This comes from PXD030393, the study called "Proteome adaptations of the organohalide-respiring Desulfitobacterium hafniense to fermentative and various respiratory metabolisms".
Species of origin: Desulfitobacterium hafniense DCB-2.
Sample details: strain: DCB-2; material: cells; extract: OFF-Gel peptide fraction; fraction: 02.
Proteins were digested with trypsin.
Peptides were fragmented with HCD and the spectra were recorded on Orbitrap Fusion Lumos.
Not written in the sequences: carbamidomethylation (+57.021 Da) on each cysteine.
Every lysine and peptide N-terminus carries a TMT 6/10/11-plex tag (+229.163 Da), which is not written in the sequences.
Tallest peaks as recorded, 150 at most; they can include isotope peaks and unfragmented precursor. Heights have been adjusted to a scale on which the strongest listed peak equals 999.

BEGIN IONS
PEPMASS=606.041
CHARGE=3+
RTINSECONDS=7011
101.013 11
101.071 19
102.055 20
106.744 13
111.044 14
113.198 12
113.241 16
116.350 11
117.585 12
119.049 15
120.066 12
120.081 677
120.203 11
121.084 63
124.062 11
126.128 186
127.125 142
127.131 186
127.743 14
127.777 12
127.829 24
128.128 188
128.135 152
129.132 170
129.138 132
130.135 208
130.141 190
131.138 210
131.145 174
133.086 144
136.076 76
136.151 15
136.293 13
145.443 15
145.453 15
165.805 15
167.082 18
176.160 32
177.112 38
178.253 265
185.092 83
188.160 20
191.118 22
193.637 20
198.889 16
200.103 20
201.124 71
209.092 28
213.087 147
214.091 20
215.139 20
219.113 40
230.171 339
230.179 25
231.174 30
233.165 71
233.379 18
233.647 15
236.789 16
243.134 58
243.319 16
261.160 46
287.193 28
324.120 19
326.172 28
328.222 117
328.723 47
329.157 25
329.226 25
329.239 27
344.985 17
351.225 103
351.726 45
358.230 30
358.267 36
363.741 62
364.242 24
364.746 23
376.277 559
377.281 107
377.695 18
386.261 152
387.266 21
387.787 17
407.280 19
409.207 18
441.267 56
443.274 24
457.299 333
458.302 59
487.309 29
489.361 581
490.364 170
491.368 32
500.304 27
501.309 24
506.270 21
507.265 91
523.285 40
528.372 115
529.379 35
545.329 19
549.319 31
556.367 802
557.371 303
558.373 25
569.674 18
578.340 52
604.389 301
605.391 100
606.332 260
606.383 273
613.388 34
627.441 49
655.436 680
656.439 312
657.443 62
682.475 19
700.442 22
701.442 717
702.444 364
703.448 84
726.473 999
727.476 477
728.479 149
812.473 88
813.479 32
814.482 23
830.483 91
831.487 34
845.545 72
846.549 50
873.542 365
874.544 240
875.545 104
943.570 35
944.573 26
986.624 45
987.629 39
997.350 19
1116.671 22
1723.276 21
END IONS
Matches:
* GVAVVAFLEPDIK 0.99
Monoisotopic mass: 1815.0912 Da | Explained intensity: 82% | Bond coverage: 12 of 12 | From protein: histidine kinase (Dhaf_1240, B8G182) | Residues: 151-163 | Protein's organism: Desulfitobacterium hafniense | Order not shown by the fragments: none
Fragment matches:
- imm E, 102.055
- imm F, 120.081
- imm F iso1, 121.084
- tag reporter, 126.128
- tag reporter, 127.125
- tag reporter, 127.131
- tag reporter, 128.128
- tag reporter, 128.135
- tag reporter, 129.132
- tag reporter, 129.138
- tag reporter, 130.135
- tag reporter, 130.141
- tag reporter, 131.138
- tag reporter, 131.145
- PD-CO internal, 185.092
- AF-CO internal, 191.118
- PD internal, 213.087
- PD internal iso1, 214.091
- LE-CO internal, 215.139
- AF internal, 219.113
- intact tag, 230.171
- intact tag iso1, 231.174
- FL-CO internal, 233.165
- LE internal, 243.134
- FL internal, 261.160
- b1, 287.193
- PDI internal, 326.172
- y4 2+, 351.225
- y4 2+ iso1, 351.726
- a2, 358.267
- y1, 376.277
- y1 iso1, 377.281
- b2, 386.261
- b2 iso1, 387.266
- b3, 457.299
- b3 iso1, 458.302
- y2, 489.361
- y2 iso1, 490.364
- y2 iso2, 491.368
- a4, 528.372
- a4 iso1, 529.379
- b4, 556.367
- b4 iso1, 557.371
- b4 iso2, 558.373
- y3, 604.389
- y3 iso1, 605.391
- a5, 627.441
- b5, 655.436
- b5 iso1, 656.439
- b5 iso2, 657.443
- y4, 701.442
- y4 iso1, 702.444
- y4 iso2, 703.448
- b6, 726.473
- b6 iso1, 727.476
- b6 iso2, 728.479
- y5-H2O, 812.473
- y5-H2O iso1, 813.479
- y5-H2O iso2, 814.482
- y5, 830.483
- y5 iso1, 831.487
- a7, 845.545
- a7 iso1, 846.549
- b7, 873.542
- b7 iso1, 874.544
- b7 iso2, 875.545
- y6, 943.570
- y6 iso1, 944.573
- b8, 986.624
- b8 iso1, 987.629